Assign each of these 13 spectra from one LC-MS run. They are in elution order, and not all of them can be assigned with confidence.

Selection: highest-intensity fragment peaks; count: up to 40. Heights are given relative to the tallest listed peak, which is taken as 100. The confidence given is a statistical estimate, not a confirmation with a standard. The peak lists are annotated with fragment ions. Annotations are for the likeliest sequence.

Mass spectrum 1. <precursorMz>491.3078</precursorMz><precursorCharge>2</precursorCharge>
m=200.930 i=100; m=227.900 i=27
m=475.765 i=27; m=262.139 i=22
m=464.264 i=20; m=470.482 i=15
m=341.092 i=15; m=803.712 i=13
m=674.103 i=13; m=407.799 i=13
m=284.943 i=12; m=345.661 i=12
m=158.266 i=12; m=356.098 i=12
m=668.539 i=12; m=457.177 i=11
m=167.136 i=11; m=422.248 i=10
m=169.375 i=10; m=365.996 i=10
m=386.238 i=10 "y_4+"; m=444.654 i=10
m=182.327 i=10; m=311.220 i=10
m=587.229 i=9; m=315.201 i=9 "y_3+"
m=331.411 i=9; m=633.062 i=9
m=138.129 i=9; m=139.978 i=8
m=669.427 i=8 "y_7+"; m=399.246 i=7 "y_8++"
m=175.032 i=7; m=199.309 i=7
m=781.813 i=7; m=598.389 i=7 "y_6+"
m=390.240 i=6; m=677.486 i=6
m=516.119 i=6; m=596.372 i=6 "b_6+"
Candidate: IAQAIVAPAK
Est. probability: 0.90
Measured neutral mass: 980.601 Da

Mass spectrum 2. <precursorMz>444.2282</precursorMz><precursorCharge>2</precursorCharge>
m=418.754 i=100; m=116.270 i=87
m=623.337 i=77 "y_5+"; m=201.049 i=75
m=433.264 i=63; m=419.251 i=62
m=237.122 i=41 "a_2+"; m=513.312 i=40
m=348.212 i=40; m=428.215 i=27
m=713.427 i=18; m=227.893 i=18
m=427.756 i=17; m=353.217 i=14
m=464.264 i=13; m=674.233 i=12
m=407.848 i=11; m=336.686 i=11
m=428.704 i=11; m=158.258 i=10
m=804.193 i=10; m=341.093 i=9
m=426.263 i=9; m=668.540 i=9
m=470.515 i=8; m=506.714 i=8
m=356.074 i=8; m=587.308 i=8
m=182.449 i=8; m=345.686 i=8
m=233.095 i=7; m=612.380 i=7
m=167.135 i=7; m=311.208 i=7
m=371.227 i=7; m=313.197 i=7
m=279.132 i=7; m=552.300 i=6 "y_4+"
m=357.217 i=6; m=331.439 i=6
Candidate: TYALEYK
Est. probability: 0.90
Measured neutral mass: 886.442 Da

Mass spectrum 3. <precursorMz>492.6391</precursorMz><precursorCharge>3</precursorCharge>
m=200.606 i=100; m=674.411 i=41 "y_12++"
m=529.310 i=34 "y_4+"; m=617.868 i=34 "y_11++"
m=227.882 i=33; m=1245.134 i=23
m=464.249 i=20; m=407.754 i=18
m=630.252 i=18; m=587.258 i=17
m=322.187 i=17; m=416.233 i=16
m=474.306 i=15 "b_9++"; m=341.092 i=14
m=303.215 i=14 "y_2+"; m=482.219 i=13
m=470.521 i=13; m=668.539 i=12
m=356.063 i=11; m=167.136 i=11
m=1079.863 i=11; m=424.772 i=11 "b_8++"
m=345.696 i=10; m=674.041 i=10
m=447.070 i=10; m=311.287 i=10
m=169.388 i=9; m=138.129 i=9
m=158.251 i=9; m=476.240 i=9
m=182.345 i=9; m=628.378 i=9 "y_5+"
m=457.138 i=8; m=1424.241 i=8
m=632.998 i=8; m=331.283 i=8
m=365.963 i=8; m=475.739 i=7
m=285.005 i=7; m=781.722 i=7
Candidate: KLSIVGHLVPEKR
Est. probability: 0.90
Measured neutral mass: 1474.895 Da

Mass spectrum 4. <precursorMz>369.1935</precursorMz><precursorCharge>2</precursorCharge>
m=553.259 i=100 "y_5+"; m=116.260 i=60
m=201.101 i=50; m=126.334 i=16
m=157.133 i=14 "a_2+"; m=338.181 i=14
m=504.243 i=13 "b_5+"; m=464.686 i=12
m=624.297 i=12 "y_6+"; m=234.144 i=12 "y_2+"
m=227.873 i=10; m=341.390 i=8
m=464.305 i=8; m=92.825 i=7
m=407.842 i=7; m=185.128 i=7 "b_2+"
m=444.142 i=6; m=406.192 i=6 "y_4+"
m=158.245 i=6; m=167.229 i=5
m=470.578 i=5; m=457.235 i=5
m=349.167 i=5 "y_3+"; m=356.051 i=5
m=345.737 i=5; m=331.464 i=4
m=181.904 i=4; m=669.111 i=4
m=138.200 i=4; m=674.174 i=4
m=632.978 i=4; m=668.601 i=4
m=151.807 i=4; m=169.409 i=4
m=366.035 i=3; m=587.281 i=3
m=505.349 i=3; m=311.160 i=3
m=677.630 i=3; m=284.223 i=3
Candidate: IAFGDSK
Est. probability: 0.98
Measured neutral mass: 736.372 Da

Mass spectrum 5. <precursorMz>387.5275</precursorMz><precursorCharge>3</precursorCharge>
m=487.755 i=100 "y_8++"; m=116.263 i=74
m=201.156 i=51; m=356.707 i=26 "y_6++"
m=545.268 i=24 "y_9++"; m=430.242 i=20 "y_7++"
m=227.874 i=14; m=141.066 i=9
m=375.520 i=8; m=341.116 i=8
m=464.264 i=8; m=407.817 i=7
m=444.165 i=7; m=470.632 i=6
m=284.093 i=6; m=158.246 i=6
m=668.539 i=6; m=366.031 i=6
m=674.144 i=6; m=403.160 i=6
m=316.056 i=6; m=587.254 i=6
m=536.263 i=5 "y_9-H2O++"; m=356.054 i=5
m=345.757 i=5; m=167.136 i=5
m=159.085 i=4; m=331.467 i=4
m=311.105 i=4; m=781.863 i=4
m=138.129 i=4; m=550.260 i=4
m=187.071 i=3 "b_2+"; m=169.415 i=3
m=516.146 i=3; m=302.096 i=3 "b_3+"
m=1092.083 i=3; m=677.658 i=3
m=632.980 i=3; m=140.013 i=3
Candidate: ADDFSSLHLR
Est. probability: 0.90
Measured neutral mass: 1159.561 Da

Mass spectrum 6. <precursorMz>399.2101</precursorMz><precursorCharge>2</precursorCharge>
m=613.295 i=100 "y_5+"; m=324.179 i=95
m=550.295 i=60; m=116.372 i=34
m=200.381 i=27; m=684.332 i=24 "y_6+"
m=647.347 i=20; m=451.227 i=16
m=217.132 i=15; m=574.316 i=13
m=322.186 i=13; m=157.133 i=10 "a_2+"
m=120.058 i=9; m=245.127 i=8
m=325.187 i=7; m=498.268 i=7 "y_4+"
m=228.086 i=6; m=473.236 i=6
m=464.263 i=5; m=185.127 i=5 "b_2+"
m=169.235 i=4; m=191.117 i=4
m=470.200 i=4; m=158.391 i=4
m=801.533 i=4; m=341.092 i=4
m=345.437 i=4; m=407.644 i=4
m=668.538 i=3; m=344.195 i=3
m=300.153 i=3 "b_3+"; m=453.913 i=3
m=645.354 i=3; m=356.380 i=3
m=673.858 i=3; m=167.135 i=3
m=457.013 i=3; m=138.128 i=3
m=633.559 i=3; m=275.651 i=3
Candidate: LADFFGK
Est. probability: 0.80
Measured neutral mass: 796.406 Da

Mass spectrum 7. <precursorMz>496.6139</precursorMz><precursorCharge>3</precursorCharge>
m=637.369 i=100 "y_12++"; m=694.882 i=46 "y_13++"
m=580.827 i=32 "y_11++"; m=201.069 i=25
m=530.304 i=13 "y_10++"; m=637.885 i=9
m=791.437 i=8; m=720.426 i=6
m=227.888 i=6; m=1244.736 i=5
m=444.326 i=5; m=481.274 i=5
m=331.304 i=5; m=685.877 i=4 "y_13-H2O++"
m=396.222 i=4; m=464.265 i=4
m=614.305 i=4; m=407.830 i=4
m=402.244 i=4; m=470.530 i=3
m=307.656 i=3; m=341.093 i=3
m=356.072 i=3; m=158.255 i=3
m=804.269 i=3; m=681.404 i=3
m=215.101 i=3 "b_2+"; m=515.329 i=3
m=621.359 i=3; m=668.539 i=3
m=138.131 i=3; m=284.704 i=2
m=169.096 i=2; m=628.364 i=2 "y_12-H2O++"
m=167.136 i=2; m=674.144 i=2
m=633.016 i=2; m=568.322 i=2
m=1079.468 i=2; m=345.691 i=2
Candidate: VDITADIILSGDKK
Est. probability: 0.90
Measured neutral mass: 1486.820 Da

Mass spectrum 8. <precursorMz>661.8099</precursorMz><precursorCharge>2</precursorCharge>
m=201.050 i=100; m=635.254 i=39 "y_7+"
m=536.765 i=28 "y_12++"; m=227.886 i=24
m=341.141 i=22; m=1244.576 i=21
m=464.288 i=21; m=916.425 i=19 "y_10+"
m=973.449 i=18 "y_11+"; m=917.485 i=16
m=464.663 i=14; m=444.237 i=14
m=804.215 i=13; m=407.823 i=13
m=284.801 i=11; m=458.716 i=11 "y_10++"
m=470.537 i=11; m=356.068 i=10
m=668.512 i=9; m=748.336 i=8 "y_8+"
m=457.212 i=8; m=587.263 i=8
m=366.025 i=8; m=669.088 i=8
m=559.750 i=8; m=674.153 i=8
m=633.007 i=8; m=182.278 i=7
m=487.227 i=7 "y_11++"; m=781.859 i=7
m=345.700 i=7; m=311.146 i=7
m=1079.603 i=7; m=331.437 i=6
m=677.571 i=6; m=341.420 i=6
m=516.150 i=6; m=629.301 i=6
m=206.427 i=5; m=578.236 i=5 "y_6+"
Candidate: YSVGPALGC[+58.0055]AGGGR
Est. probability: 0.90
Measured neutral mass: 1321.605 Da

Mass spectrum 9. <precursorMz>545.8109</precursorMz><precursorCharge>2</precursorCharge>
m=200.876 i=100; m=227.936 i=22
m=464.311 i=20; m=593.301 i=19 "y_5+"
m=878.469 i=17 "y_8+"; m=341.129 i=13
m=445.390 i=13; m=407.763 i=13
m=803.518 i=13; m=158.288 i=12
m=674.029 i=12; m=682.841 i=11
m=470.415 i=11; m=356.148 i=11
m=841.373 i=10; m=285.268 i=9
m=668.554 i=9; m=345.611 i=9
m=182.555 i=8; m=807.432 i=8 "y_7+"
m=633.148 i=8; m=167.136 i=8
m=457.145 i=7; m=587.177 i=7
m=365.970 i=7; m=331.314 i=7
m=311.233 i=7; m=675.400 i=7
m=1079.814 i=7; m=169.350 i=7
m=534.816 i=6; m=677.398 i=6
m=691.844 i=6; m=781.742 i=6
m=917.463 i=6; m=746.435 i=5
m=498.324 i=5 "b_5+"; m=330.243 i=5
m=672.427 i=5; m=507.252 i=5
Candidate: VLATLAEAFR
Est. probability: 0.90
Measured neutral mass: 1089.607 Da

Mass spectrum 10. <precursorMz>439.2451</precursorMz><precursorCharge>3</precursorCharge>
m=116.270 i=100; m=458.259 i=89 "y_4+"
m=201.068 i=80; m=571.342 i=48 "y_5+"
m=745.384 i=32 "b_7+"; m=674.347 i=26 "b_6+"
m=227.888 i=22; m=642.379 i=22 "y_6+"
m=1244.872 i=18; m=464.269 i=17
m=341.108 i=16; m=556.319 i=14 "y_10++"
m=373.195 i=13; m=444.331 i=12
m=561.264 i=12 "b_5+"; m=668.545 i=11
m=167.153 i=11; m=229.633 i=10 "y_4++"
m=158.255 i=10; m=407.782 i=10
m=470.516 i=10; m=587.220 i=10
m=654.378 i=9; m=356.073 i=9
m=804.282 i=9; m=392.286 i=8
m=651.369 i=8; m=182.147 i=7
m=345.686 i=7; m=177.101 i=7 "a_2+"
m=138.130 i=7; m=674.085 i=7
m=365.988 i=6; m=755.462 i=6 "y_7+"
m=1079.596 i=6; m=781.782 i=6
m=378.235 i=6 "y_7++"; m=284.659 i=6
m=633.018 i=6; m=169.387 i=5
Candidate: GFDLQLALPVDK
Est. probability: 0.90
Measured neutral mass: 1314.713 Da

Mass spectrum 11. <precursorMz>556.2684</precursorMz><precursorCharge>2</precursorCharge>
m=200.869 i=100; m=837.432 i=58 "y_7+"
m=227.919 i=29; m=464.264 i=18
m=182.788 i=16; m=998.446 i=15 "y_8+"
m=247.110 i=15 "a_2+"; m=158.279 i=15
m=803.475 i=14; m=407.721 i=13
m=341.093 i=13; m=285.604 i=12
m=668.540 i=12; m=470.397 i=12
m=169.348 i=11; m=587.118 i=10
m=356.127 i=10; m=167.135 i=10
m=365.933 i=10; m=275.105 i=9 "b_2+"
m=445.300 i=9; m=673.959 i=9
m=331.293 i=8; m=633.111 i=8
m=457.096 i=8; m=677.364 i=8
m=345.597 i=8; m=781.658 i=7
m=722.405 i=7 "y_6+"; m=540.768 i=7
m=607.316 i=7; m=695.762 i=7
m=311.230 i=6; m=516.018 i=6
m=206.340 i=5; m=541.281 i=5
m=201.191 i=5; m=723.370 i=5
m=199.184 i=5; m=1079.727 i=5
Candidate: IC[+58.0055]DSEVIFK
Est. probability: 0.90
Measured neutral mass: 1110.522 Da

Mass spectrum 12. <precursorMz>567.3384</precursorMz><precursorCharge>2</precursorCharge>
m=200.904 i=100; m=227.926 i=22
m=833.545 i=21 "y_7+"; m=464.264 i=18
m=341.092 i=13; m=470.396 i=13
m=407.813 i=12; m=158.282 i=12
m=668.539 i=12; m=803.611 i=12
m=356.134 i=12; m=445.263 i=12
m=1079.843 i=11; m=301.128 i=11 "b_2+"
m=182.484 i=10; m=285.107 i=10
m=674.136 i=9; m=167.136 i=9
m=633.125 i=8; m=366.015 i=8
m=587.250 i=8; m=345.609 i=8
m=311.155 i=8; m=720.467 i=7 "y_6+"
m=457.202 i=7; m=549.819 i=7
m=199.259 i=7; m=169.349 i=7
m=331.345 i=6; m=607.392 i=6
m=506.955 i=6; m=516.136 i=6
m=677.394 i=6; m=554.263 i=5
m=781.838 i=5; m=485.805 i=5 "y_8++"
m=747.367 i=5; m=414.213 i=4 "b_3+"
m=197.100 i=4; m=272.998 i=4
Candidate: YHLLIFLSK
Est. probability: 0.90
Measured neutral mass: 1132.662 Da

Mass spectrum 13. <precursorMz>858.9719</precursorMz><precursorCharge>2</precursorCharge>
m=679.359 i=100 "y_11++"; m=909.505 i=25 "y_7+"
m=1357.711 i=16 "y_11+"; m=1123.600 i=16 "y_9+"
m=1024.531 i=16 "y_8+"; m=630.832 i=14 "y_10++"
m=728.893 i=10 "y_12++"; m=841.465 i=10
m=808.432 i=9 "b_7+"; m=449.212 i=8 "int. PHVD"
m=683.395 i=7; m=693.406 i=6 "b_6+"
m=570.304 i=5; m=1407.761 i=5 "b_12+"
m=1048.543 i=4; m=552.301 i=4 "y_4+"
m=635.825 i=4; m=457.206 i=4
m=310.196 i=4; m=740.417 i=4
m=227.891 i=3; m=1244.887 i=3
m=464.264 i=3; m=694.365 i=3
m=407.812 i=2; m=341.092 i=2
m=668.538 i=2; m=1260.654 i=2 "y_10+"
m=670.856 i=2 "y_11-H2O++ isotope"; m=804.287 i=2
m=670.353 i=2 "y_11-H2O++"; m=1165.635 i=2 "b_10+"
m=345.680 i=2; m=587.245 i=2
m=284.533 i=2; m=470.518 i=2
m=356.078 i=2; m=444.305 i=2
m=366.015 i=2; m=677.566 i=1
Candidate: FLVPHVDPFILEYK
Est. probability: 0.99
Measured neutral mass: 1715.929 Da

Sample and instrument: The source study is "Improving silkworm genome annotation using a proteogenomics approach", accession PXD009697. The biological source of the sample is Bombyx mori. Proteogenomic reannotation of the silkworm genome using about 9.8 million mass spectra pooled from earlier proteomics analyses of many silkworm tissues (silk glands, gonads, head, brain, endocrine glands, hemolymph, fat body, embryo) of domestic silkworm and posterior silk gland of wild silkworm. Spectra were searched to find new genes, splice variants and corrected gene models. The protease here was trypsin. Which instrument? LTQ Orbitrap.